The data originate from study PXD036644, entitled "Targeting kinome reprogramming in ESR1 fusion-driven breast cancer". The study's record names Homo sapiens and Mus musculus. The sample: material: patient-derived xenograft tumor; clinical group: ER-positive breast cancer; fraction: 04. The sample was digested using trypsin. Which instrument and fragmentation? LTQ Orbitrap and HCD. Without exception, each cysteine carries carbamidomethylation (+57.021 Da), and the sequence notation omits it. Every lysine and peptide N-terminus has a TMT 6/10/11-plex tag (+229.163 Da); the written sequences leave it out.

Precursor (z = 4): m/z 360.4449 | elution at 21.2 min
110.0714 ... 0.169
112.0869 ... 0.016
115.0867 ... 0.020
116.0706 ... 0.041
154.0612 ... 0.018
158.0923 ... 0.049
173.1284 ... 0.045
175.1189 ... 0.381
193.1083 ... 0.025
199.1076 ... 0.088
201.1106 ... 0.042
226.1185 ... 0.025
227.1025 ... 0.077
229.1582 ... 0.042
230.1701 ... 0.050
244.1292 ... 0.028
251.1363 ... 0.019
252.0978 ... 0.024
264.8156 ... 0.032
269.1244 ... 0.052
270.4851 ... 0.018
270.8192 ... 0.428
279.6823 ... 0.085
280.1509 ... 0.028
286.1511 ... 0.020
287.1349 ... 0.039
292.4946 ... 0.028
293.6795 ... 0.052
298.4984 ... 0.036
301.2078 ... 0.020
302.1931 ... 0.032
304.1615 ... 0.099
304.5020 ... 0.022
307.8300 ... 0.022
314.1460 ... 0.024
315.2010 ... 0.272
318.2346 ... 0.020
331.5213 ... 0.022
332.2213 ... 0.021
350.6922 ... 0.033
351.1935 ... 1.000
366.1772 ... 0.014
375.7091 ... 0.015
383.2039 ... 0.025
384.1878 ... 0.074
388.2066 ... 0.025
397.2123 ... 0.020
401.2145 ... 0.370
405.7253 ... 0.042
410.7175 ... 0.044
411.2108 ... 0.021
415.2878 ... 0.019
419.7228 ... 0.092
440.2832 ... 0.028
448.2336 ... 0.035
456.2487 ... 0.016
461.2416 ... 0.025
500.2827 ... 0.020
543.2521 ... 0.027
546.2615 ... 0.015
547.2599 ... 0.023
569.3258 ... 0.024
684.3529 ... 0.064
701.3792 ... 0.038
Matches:
#1 AREDHTVPER (prob. 0.99)
Mods: only the fixed ones; Intensity explained: 65%; Cleavages seen: 9 of 9; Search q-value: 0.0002; Measured neutral mass: 1437.750 Da
Interpreted peaks:
110.0714	imm H
112.0869	imm R-NH3
158.0923	y1-NH3
175.1189	y1
199.1076	int(PE-CO)
201.1106	y3^2
227.1025	int(PE)
229.1582	b2^2
230.1701	whole tag
280.1509	b5^3
286.1511	y2-H2O
287.1349	y2-NH3
293.6795	b3^2
301.2078	b1
304.1615	y2
351.1935	b4^2
383.2039	y3-H2O
384.1878	y3-NH3
401.2145	y3
410.7175	b5-H2O^2
411.2108	b5-NH3^2
419.7228	b5^2
440.2832	b2-NH3
461.2416	b6-H2O^2
500.2827	y4
569.3258	b3-NH3
684.3529	b4-NH3
701.3792	b4